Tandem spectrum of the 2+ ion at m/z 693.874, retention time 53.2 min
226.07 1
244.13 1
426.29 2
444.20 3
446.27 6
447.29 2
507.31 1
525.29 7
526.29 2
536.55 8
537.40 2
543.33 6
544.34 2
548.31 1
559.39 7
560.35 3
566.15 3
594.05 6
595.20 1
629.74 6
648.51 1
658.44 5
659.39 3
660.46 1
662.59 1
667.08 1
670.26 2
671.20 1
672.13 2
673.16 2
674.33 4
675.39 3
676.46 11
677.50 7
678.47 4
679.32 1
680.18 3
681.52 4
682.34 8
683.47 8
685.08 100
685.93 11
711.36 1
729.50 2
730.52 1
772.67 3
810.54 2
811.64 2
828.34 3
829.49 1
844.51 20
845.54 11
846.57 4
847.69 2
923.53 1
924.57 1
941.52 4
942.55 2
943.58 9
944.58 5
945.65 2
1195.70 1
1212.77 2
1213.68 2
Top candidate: EADKVWVLGVDR
Probability correct: 50%
Competing matches: EADKVWVIGVDR - 45%
Observed mass: 1385.733 Da
What each peak is (best match): 444.20: b(4); 446.27: y(4); 447.29: y(4) 13C; 525.29: b(5)-H2O; 536.55: y(9)++; 543.33: b(5); 544.34: b(5) 13C; 559.39: y(5); 560.35: y(5) 13C; 594.05: y(10)++; 658.44: y(6); 685.08: precursor-H2O++; 810.54: b(7)-H2O; 828.34: b(7); 829.49: b(7) 13C; 844.51: y(7); 845.54: y(7) 13C; 941.52: b(8); 942.55: b(8) 13C; 943.58: y(8); 944.58: y(8) 13C

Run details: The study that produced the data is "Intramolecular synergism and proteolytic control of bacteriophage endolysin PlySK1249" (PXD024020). Species listed for the study: Streptococcus agalactiae FSL S3-026 and Streptococcus dysgalactiae subsp. equisimilis SK1249. Peptidoglycan digests were filtered (5 kDa) and C18-desalted; gel bands and FASP-digested fractions were trypsin-digested. Nano-LC C18 reversed phase, data-dependent HCD on Q Exactive Plus or Orbitrap Fusion. Protein cleavage by trypsin. MS2 resolution: low (0.5 m/z tolerance).